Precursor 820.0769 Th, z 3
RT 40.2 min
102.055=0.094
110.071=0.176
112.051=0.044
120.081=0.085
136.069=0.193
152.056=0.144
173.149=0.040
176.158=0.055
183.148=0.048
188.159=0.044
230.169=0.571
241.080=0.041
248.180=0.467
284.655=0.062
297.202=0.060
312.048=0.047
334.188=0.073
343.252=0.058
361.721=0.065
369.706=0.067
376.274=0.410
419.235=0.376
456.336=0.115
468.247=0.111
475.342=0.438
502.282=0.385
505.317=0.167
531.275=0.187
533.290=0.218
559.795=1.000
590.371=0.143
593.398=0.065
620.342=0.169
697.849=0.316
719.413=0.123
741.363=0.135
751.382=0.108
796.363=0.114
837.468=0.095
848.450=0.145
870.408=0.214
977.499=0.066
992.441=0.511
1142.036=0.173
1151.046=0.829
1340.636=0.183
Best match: [+229.1629]-WDK[+229.1629]DDFESEEEDVK[+229.1629]
Conf.: 99%
Modifications: a TMT 6/10/11-plex tag on the N-terminus, a TMT 6/10/11-plex tag on K3 and a TMT 6/10/11-plex tag on K14
Formula: C100[13C]12H167N20[15N]3O38
Calculated monoisotopic mass: 2457.2156 Da
Precursor mass error: -2.7 ppm
Share of listed intensity explained: 54%
Backbone bonds with an ion: 10 of 13
Residues the ladder does not order: W1-D2, K3-D4, F6-E7
Interpreted peaks: immonium E = 102.055, immonium F = 120.081, tag ion = 230.169, y1 = 376.274, y2 = 475.342, b4^2+ = 502.282, b2 = 531.275, b5^2+ = 559.795, y3 = 590.371, b7^2+ = 697.849, y4 = 719.413, b8^2+ = 741.363, y5 = 848.450, b10^2+ = 870.408, y6 = 977.499, b12^2+ = 992.441, y9 = 1340.636

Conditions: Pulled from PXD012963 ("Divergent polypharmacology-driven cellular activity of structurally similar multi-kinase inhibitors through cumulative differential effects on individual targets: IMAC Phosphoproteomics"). Species sampled: Homo sapiens. Sample details: strain: NCI-H1155; material: cells; health: lung cancer cell line; dose: 1 µM; time: 3 h; extract: IMAC phosphopeptide enrichment; tmt channels: DMSO vehicle, foretinib, cabozantinib (duplicates each). Digest: trypsin. The peptides were measured on Q Exactive.